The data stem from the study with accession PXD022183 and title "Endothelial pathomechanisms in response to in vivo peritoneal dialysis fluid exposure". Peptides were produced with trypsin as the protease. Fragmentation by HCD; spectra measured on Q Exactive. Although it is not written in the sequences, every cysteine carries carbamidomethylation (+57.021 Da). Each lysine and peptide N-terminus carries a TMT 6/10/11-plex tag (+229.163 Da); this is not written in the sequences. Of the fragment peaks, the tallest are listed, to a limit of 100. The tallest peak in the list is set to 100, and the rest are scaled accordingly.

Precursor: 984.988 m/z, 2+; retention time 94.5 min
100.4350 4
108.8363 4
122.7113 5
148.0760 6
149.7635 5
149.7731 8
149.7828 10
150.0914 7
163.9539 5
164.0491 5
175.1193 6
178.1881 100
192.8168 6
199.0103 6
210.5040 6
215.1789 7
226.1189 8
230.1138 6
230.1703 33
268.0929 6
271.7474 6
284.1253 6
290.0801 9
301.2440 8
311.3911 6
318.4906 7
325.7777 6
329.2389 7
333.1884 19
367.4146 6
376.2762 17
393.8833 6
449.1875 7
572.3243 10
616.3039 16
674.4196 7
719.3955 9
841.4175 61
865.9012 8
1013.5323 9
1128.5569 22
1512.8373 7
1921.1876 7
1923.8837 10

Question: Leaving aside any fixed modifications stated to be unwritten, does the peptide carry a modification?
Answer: Modifications to report: none.

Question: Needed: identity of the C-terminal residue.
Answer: The residue is arginine (R).

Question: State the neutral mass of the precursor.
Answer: A neutral mass of 1967.961 Da follows from (m/z − 1.00728) × 2.

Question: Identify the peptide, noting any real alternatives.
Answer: VGGEFFFDPQPADASR
Assignment confidence: very high

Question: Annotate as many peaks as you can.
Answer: y1 175.1193, tag ion 230.1703, internal PAD 284.1253, a1 301.2440, b1 329.2389, y3 333.1884, b4 572.3243, y6 616.3039, b5 719.3955, y8 841.4175, b7 1013.5323, b8 1128.5569

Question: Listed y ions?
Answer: y1, y3, y6 and y8.

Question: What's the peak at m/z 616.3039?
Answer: The ion at m/z 616.3039 is y6, corresponding to the last 6 residues (PADASR), charge 1+.

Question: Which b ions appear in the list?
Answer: b1, b4, b5, b7 and b8.